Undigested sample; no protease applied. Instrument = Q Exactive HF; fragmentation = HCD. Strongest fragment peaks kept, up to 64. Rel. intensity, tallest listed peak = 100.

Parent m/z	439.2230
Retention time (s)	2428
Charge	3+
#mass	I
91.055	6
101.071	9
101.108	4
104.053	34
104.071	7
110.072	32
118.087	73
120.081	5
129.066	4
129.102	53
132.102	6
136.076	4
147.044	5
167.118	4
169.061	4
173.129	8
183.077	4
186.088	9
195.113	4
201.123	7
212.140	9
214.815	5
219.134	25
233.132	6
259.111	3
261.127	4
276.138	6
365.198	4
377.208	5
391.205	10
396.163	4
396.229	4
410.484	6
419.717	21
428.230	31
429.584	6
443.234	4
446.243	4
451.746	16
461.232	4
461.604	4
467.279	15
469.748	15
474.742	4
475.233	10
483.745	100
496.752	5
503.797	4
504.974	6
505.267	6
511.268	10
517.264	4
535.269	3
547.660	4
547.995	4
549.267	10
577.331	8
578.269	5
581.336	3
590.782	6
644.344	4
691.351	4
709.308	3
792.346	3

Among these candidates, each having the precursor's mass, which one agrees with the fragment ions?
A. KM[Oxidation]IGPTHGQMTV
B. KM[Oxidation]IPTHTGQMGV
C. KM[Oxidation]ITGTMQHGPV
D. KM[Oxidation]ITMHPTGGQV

KM[Oxidation]IGPTHGQMTV, labeled A.

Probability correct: 0.99
Assigned peaks: 101.071: imm. Q; 101.108: a_1; 104.053: imm. M; 110.072: imm. H; 118.087: y_1; 186.088: internal-GQ; 195.113: b_3++; 201.123: y_2-H2O; 212.140: b_2-CH4SO; 219.134: y_2; 233.132: internal-M[Oxidation]I-CO; 259.111: b_2-NH3; 261.127: internal-M[Oxidation]I; 276.138: b_2; 391.205: b_7++; 419.717: b_8++; 428.230: b_4-H2O; 446.243: b_4; 474.742: b_9-H2O++; 475.233: b_9-NH3++; 483.745: b_9++; 549.267: b_10++; 590.782: b_11-H2O++; 644.344: b_6